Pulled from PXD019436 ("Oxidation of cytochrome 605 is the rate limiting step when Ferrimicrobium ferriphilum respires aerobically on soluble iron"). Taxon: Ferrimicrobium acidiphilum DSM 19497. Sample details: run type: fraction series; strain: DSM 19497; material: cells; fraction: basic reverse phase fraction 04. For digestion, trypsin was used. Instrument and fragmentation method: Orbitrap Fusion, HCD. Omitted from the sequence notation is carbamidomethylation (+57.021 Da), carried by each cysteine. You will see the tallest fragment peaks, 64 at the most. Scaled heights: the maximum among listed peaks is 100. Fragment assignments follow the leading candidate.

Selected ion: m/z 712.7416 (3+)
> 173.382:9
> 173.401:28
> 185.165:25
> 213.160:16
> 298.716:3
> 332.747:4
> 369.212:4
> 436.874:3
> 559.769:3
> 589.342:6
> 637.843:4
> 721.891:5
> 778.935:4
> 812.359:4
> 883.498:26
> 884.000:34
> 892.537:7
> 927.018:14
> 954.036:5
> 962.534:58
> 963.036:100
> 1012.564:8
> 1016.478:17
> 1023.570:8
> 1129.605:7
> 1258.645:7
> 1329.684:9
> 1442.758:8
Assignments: y(9) at 1129.605, y(10) at 1258.645, y(11) at 1329.684, y(12) at 1442.758, y(12)^2+ at 721.891, y(15)^2+ at 883.498, y(16)^2+ at 927.018, y(17)^2+ at 962.534, b(2) at 213.160, a(2) at 185.165, internal ASPL at 369.212, y(15)^2+ isotope at 884.000, y(17)^2+ isotope at 963.036
Leading candidate: LVASPLLLAELEDVLCRPK
Reliability: 90%
Modified residues: only the fixed ones; Formula: C96H166N24O28S; Intensity explained: 73%; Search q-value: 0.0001; From protein: Ribonuclease VapC (vapC2, A0A0D8FR16); Neutral mass: 2135.203 Da; Residues whose order the peaks leave open: L1-V2, P5-L7, L11-K19